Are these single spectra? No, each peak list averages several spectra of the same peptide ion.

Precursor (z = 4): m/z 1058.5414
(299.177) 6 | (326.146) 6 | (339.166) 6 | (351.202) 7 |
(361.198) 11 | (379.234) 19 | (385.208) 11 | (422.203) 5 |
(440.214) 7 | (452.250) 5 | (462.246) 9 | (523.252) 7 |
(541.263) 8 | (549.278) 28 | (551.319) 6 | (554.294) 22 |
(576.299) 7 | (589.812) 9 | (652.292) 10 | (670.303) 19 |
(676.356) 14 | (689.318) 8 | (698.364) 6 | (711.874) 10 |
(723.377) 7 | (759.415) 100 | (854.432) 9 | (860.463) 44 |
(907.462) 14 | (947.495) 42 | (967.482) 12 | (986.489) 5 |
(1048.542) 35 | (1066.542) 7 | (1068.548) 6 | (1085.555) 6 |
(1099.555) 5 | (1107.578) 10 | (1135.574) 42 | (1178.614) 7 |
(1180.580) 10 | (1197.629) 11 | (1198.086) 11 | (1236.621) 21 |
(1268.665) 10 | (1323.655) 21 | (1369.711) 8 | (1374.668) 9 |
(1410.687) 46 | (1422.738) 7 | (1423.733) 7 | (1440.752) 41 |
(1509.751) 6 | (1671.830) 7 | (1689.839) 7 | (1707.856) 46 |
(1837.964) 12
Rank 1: MLPNNKPTATTVTAPVTVPTASTTEPTVSSTSTSTPISTWR - firm
Theoretical neutral mass: 4230.1366 Da
Share of listed intensity explained: 69%
Protein: Murein hydrolase activator NlpD (nlpD, P0ADA3)
Taxon: Escherichia coli
Stretches of unproven order: M1-K6, P7-T10, T11-V12, P15-E25, P26-T27, P36-I37, W40-R41
Peaks accounted for:
361.20  y_2 +WR
462.25  y_3 +T
549.28  y_4 +S
759.42  y_6 +PI
860.46  y_7 +T
947.50  y_8 +S
1048.54  y_9 +T
1135.57  y_10 +S
1236.62  y_11 +T
1323.66  y_12 +S
1410.69  y_13 +S
1509.75  y_14 +V
1707.86  y_16 +PT
854.43  y_16²⁺
698.36  b_6
1068.55  b_10
1268.67  b_12 +TV
1369.71  b_13 +T
1440.75  b_14 +A
1689.84  y_16-H2O
576.30  b_11-H2O²⁺
676.36  b_13-H2O²⁺
1422.74  b_14-H2O
1423.73  b_14-NH3
711.87  b_14-H2O²⁺
326.15  int(PNN)
385.21  int(PTVS)

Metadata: The biological material was derived from Escherichia coli. Fragmentation = HCD.